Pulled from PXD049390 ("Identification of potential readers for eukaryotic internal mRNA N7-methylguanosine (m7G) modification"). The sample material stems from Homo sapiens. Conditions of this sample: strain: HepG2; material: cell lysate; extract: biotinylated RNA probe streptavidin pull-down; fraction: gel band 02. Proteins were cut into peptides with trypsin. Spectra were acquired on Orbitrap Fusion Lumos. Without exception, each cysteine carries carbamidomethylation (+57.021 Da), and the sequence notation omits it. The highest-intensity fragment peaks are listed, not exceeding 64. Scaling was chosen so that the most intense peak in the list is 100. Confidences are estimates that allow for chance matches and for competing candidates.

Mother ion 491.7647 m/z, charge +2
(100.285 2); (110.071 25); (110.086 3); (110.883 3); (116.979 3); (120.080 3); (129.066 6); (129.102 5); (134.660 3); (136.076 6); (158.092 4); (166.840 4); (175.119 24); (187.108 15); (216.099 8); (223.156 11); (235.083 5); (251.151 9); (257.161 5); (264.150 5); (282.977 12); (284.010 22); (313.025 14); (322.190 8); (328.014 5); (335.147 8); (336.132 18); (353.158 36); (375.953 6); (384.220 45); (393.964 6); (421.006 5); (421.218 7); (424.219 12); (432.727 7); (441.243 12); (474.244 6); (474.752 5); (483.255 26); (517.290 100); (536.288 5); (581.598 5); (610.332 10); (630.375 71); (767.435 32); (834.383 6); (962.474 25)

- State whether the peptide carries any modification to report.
  None.

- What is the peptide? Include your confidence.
  TNHIGWVR
Posterior probability: 0.99

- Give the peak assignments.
  Imm-H = 110.071, y_1-NH3 = 158.092, y_1 = 175.119, b_2 = 216.099, int HI-CO = 223.156, int HI = 251.151, y_2-NH3 = 257.161, b_3-H2O = 335.147, b_3-NH3 = 336.132, b_3 = 353.158, y_6 2+ = 384.220, y_7-NH3 2+ = 432.727, y_7 2+ = 441.243, p-NH3 2+ = 483.255, y_4 = 517.290, y_5 = 630.375, y_6 = 767.435

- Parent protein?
  Formin-like protein 3 (FMNL3, Q8IVF7), residues 119 to 126; number of other genes with the same peptide: 1.

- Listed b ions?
  b2 and b3.

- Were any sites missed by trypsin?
  None present.